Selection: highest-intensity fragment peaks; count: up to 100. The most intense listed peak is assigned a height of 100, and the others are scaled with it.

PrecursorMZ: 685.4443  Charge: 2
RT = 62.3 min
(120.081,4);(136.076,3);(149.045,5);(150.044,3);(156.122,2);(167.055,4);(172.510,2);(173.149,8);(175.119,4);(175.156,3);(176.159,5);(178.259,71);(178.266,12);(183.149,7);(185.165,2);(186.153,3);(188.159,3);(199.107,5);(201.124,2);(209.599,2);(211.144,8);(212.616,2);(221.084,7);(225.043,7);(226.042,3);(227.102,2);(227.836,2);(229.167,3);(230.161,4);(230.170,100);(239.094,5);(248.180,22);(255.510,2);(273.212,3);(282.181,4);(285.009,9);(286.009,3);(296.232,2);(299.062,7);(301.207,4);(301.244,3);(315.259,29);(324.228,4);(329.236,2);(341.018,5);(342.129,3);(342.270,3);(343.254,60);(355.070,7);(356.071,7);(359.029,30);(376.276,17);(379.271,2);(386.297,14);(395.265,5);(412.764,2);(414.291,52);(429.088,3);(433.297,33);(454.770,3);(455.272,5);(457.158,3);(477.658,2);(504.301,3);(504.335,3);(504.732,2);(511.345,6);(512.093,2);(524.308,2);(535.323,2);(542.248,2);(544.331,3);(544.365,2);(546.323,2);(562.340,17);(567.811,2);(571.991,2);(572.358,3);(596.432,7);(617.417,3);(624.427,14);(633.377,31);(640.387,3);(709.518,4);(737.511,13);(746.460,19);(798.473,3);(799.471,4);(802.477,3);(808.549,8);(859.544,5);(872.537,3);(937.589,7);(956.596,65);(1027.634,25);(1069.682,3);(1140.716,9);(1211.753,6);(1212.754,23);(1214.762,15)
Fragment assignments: 376.276 is y1 +K(+229.16), 433.297 is y2 +G, 562.340 is y3 +E, 633.377 is y4 +A, 746.460 is y5 +L, 859.544 is y6 +L, 956.596 is y7 +P, 1027.634 is y8 +A, 343.254 is b1 +(+229.16)-L, 414.291 is b2 +A, 511.345 is b3 +P, 624.427 is b4 +L, 737.511 is b5 +L, 808.549 is b6 +A, 937.589 is b7 +E, 544.331 is y3-18, 315.259 is a1, 386.297 is a2, 596.432 is a4, 709.518 is a5, 183.149 is internal-PL-28, 211.144 is internal-PL, 282.181 is internal-APL, 324.228 is internal-PLL, 395.265 is internal-APLL, 524.308 is internal-PLLAE, 230.170 is whole tag
Matches:
  (+229.16)-LAPLLAEGK(+229.16) | secure, 99%
Molecular formula: C58[13C]8H114N12[15N]2O16; Theoretical neutral mass: 1368.8746 Da; Precursor error: -0.4 ppm; Explained intensity: 58%; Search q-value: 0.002; Observed mass: 1368.874 Da; Order taken from the database: none

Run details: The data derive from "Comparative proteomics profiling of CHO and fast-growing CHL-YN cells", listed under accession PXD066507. The biological material was derived from Cricetulus griseus. Cleaved with trypsin. Instrument: Orbitrap Fusion Lumos, HCD.